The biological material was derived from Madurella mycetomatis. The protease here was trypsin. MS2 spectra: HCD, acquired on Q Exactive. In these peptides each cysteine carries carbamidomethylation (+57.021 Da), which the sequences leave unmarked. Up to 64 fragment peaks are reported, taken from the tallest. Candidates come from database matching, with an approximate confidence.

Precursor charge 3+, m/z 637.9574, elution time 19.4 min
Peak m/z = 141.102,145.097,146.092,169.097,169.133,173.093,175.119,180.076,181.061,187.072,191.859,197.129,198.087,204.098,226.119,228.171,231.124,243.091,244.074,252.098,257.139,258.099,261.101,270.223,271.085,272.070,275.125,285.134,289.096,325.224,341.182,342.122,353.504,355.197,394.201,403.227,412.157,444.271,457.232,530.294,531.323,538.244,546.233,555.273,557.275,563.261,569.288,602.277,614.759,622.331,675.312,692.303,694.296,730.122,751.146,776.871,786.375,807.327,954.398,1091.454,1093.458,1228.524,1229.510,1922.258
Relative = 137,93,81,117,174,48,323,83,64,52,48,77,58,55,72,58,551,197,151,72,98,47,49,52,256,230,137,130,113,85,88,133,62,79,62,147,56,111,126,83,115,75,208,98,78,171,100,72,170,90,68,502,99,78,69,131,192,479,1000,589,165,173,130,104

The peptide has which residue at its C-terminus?
Arginine, written R.

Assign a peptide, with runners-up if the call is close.
QCAPVKHHFDECVER
Confidence: secure, 99%

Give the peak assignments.
y7 = 954.398; y8 = 1091.454; y5 = 692.303; y6 = 807.327; y1 = 175.119; b2-H2O = 271.085; b2-NH3 = 272.070; y8++ = 546.233; PV-CO internal = 169.133; y9 = 1228.524; y4 = 563.261; y9++ = 614.759; y3 = 403.227; HH internal = 275.125; AP-CO internal = 141.102; b3-H2O = 342.122; y12++ = 776.871; HF internal = 285.134; AP internal = 169.097; b2 = 289.096; HF-CO internal = 257.139; PVK internal = 325.224; PV internal = 197.129; b5-H2O = 538.244; b10-NH3++ = 602.277; b11++ = 675.312; VK internal = 228.171; a2 = 261.101